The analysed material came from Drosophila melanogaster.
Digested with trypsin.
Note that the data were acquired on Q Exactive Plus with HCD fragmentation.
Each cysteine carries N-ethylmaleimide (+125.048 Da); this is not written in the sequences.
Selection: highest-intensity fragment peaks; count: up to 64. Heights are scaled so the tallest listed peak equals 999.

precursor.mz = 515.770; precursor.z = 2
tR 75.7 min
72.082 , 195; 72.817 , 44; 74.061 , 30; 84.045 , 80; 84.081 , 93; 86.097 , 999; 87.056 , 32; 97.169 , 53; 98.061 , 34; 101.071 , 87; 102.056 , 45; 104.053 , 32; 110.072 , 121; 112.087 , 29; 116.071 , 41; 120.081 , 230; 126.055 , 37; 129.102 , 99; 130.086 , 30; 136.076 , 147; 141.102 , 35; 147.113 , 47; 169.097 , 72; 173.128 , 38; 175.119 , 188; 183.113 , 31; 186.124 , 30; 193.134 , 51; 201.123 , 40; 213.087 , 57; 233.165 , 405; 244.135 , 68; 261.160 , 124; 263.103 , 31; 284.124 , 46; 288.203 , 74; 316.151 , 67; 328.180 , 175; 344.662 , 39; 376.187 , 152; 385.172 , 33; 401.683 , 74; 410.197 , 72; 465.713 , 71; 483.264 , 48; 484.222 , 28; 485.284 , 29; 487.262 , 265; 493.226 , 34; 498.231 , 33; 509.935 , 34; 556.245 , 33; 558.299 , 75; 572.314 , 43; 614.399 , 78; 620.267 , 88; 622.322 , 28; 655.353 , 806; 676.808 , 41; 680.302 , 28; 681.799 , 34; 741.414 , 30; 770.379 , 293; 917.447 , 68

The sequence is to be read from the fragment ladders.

Since the precursor at m/z 515.770 has charge 2+, its neutral mass is 1029.525 Da.

y ladder from the C-terminus, baseline water + proton = 19.018:
y1 175.119: +156.101 = R
y ion 487.262: +312.143 = a gap, left open
y ion 558.299: +71.037 = A
y ion 655.353: +97.054 = P
y ion 770.379: +115.026 = D
y ion 917.447: +147.068 = F
Subtracting the last y ion from MH+: 113.09 = L/I

The b ladder begins at 1.007 (a proton) and is read from the N-terminus:
b2 261.160: +260.153 = a gap that may be F + L/I (this step gives no order)
b3 376.187: +115.027 = D

These steps get as far as LFDPA{312.143}R, leaving the gaps open. Leu and Ile weigh the same, so both are written L.

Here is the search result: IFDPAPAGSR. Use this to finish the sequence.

Gap 312.143 -> PAGS (312.143)
Peptide mass: 1029.524 Da (calculated).

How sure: secure, 99%
Assignments: 86.097 = imm L/I, 112.087 = imm R-NH3, 120.081 = imm F, 141.102 = internal-PA-CO, 169.097 = internal-PA, 175.119 = y1, 213.087 = internal-DP, 233.165 = a2, 244.135 = y5²⁺, 261.160 = b2, 263.103 = internal-FD, 284.124 = internal-DPA, 328.180 = y7²⁺, 376.187 = b3, 487.262 = y5, 558.299 = y6, 655.353 = y7, 770.379 = y8, 917.447 = y9